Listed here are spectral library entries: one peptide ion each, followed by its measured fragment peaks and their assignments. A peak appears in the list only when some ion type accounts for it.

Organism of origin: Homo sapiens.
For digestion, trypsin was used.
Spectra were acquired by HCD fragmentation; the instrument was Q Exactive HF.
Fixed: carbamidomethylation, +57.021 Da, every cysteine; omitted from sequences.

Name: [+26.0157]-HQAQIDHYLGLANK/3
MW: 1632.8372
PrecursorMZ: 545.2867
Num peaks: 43
129.102 100 y1-H2O
130.086 31 y1-NH3
136.075 54 imm. Y
136.086 51 a1
143.117 6 internal LG-CO
147.112 29 y1
164.081 33 b1
171.112 9 internal LG
186.086 4 internal AN
200.102 5 internal QA
225.098 9 internal DH-CO
242.149 6 internal QI
244.129 12 y2-NH3
249.159 6 internal YL-CO
253.093 8 internal DH
261.155 23 y2
264.145 6 a2
273.134 6 internal HY-CO
275.113 9 b2-NH3
277.154 5 internal YL
292.140 34 b2
301.129 6 internal HY
315.165 6 y3-NH3
332.192 16 y3
334.175 9 internal YLG
363.176 21 b3
419.700 9 b7-H2O++
420.196 8 b7-NH3++
428.705 86 b7++
463.240 7 a4
491.235 26 b4
502.297 13 y5
510.237 31 b8++
566.779 7 b9++
576.323 5 a5
595.289 28 b10++
604.318 12 b5
615.380 10 y6
702.319 5 b6-NH3
719.344 72 b6
778.443 4 y7
828.408 6 a7
856.403 21 b7
Confidence in the match: highly likely, 85%